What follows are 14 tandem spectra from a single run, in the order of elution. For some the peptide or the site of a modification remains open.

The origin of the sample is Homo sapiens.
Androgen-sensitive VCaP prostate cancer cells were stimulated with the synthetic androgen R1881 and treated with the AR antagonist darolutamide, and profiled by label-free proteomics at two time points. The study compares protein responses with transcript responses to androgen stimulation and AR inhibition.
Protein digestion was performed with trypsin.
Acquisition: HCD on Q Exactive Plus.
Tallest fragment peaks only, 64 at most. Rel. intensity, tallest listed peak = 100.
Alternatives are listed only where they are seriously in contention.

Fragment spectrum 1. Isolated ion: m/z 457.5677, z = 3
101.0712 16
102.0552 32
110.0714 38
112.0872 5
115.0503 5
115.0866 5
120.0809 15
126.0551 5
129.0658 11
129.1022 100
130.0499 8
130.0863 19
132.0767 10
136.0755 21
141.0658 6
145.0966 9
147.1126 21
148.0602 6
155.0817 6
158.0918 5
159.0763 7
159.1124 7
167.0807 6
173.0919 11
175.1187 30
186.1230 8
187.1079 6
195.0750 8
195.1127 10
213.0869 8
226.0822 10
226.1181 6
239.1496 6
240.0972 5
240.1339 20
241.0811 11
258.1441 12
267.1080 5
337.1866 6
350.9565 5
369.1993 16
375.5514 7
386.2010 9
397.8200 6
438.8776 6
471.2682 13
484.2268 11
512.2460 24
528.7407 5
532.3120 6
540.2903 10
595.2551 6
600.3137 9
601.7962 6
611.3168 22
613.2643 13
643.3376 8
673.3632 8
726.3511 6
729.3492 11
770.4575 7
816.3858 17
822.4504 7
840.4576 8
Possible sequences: unassigned

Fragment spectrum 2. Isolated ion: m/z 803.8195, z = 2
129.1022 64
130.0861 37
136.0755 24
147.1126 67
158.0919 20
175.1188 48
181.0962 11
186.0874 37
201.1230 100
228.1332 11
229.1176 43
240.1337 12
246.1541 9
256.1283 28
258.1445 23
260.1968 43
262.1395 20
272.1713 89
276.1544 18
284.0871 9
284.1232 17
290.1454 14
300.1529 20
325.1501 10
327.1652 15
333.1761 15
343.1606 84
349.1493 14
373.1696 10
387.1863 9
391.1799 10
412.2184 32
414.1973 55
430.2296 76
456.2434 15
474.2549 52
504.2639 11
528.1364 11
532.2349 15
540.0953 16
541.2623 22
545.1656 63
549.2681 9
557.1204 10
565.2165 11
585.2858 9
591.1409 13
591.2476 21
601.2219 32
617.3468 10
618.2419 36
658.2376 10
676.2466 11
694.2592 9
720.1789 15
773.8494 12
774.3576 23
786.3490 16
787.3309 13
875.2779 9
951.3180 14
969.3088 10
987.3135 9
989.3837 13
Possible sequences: none found

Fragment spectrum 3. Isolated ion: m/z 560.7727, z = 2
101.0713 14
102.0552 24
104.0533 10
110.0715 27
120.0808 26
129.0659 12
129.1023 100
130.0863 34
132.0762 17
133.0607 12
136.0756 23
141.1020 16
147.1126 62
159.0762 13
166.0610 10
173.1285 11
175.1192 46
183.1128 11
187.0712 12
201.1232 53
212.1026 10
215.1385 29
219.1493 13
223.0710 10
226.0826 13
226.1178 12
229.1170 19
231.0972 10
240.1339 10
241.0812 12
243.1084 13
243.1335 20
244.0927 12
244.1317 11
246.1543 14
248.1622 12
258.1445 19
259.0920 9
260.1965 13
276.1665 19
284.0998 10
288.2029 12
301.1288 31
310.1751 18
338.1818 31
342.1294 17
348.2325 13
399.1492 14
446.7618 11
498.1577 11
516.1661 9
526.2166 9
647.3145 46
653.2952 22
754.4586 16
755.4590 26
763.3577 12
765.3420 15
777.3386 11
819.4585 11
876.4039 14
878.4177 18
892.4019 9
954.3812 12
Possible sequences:
1. NQLC(+57.02)DLETK, probability 0.65
2. something unlisted, probability 0.35
Peaks accounted for:
| m/z | ion |
|---|---|
| 129.10 | y1-H2O |
| 147.11 | y1 |
| 130.09 | y1-NH3 |
| 338.18 | b3-H2O |
| 102.06 | imm E |
| 878.42 | y7 |
| 765.34 | y6 |
| 101.07 | imm Q |
| 243.11 | b2 |
| 226.08 | b2-NH3 |
| 248.16 | y2 |

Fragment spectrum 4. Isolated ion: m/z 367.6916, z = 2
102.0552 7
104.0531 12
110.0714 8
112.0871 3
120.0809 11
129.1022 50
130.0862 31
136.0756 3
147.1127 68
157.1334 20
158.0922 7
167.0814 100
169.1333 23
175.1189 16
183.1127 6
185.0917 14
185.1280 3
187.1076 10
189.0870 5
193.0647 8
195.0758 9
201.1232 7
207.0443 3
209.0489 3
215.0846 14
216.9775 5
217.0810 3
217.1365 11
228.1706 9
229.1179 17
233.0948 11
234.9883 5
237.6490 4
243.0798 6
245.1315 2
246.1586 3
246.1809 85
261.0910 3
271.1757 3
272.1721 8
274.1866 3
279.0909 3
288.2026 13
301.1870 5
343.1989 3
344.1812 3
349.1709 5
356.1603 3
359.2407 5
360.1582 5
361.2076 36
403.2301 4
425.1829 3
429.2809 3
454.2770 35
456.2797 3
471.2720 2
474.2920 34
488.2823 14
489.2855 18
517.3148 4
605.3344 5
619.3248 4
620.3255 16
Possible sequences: unassigned

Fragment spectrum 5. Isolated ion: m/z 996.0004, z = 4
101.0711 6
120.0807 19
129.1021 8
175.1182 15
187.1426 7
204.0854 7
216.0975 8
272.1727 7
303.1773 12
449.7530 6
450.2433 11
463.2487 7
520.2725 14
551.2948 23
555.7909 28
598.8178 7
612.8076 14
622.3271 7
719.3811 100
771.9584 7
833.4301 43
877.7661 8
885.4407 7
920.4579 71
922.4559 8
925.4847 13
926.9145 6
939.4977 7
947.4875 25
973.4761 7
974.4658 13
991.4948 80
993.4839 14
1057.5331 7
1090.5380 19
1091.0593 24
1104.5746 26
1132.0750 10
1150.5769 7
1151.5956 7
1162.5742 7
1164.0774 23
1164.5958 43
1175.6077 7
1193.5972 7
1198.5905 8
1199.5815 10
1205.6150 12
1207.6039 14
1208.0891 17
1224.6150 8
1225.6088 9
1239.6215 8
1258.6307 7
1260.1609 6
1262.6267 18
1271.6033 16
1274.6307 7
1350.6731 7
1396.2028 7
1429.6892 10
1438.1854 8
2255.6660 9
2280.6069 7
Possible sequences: not identified

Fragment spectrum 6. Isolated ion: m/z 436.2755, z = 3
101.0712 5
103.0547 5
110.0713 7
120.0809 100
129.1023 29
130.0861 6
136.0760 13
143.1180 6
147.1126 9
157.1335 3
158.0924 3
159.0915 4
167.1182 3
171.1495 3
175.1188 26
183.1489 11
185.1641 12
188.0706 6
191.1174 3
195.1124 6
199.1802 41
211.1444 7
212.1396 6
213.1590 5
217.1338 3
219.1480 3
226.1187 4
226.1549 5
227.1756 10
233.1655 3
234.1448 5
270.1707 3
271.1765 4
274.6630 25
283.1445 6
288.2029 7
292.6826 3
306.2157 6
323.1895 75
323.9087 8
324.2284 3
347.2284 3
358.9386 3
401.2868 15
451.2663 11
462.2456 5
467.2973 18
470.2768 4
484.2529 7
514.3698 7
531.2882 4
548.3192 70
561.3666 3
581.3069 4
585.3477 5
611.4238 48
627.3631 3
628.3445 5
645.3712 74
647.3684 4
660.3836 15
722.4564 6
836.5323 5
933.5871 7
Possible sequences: none found

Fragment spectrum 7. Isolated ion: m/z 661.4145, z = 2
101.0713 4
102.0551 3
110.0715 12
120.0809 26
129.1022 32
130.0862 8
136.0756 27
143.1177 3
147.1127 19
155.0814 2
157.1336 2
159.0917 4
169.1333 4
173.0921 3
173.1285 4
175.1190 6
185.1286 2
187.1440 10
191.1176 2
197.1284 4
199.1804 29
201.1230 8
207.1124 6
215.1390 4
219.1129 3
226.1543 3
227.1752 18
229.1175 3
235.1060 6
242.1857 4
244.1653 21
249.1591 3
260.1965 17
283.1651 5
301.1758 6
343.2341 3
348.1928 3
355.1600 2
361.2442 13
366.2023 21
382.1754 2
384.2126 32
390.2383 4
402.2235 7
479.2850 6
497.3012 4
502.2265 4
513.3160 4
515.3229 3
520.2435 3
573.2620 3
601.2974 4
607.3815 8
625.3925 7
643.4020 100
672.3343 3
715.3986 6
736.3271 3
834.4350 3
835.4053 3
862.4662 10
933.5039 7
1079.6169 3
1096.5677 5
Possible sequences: no confident match
Some peaks fit a peptide that may have been co-isolated: LLYAFAEATVPK (2+), giving y1 147.11, b2 227.18, y2 244.17, y3 343.23, b3 390.24, y7 715.40, y8 862.47, y9 933.50, y10 1096.57

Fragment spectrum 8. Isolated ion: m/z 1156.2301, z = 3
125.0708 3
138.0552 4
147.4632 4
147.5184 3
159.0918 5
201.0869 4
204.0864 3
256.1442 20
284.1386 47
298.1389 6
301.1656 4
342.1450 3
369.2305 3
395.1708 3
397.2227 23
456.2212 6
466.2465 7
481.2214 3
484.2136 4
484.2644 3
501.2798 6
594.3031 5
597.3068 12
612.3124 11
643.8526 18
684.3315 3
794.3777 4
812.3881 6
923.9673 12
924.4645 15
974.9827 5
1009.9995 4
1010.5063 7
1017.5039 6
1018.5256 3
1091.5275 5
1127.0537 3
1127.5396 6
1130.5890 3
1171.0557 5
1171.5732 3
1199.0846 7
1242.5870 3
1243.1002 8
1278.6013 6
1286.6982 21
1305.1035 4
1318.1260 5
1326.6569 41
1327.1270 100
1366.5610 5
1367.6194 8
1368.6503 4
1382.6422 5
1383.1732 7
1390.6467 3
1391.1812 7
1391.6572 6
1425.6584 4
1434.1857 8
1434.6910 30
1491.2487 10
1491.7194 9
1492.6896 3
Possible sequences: none found

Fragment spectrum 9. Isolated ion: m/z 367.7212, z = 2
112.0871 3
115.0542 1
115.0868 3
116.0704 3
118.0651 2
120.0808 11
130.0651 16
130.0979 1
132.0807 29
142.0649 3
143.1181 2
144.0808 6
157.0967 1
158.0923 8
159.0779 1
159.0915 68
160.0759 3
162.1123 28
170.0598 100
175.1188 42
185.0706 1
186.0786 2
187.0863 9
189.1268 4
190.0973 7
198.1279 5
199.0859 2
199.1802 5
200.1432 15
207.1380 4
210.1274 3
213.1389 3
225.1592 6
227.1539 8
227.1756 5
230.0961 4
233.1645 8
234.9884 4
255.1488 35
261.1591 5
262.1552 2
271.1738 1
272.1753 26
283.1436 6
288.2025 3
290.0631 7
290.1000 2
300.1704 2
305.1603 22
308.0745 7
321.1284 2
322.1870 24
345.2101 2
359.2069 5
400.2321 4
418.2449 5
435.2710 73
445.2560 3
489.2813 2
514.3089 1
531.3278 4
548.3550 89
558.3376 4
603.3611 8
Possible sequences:
1. GGKGFLR, probability 0.35
2. something unlisted, probability 0.65
Peaks accounted for:
| m/z | ion |
|---|---|
| 435.27 | y3 |
| 175.12 | y1 |
| 120.08 | imm F |
| 158.09 | y1-NH3 |
| 603.36 | y5-NH3 |
| 283.14 | b4-NH3 |
| 359.21 | prec-NH3^2 |
| 418.24 | y3-NH3 |
| 112.09 | imm R-NH3 |
| 288.20 | y2 |
| 300.17 | b4 |
| 271.17 | y2-NH3 |

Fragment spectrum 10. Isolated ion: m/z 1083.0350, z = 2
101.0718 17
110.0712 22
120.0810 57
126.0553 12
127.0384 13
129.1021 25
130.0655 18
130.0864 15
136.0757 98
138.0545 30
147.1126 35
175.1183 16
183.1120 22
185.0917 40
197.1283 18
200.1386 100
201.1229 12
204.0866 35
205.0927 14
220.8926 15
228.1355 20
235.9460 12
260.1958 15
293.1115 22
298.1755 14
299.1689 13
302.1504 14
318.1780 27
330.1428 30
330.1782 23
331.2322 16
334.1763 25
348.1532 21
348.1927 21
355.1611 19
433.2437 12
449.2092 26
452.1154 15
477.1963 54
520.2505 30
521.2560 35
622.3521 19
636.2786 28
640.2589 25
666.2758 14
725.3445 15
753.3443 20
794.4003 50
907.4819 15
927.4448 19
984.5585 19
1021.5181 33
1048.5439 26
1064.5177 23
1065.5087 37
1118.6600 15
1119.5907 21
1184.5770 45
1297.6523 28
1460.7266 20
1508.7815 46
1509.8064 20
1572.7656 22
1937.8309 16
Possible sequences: no peptide assigned

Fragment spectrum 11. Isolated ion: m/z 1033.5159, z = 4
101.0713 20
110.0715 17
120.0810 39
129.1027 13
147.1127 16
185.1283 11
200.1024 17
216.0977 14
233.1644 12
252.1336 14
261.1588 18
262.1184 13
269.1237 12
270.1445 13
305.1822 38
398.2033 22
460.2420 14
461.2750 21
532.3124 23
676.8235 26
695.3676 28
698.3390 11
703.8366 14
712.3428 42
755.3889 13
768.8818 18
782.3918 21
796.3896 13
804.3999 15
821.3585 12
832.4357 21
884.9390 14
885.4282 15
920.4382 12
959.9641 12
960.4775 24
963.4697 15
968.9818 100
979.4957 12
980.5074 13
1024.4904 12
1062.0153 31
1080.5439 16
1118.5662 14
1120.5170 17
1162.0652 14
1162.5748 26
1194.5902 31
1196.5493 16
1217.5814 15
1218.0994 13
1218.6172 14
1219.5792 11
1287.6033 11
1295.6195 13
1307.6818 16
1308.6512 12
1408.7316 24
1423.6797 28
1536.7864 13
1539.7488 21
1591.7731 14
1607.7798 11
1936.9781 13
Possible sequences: no confident match

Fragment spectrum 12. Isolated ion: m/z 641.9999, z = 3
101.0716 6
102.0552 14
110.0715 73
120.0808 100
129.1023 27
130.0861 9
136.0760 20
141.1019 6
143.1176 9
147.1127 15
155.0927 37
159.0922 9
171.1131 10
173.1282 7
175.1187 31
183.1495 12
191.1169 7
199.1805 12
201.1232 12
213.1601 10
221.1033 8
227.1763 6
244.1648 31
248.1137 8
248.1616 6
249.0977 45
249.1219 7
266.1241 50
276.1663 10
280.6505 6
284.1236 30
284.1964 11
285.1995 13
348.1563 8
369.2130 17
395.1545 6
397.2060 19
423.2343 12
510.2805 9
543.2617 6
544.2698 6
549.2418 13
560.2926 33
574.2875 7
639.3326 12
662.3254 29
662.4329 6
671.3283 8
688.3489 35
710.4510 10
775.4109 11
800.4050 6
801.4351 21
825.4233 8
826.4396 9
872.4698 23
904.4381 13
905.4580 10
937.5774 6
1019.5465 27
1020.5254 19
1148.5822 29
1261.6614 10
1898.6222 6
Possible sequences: no confident match

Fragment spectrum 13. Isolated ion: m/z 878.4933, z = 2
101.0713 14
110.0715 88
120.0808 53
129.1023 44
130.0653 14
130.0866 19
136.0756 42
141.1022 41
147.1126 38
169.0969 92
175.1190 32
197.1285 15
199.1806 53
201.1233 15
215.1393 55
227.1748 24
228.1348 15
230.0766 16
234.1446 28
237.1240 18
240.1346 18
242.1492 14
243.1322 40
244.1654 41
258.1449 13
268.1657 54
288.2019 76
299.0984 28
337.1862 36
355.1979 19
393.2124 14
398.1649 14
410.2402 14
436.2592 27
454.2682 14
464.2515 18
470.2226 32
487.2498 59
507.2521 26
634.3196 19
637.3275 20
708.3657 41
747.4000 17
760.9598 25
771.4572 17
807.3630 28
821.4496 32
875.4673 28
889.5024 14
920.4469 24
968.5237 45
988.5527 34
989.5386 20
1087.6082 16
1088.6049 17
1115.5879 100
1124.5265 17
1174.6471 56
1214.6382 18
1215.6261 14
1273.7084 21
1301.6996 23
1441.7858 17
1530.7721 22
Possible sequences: not identified
Some peaks fit a peptide that may have been co-isolated: LINDSVFFLAAYDLR (2+), giving y1 175.12, b2 227.17, y2 288.20, y5 637.33, y6 708.37, y7 821.45, y8 968.52, y9 1115.59

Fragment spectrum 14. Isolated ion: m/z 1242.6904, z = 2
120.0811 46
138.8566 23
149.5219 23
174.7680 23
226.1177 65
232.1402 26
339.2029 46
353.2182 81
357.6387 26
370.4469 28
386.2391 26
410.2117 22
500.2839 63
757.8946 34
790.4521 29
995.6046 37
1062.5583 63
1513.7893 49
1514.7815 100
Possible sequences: not identified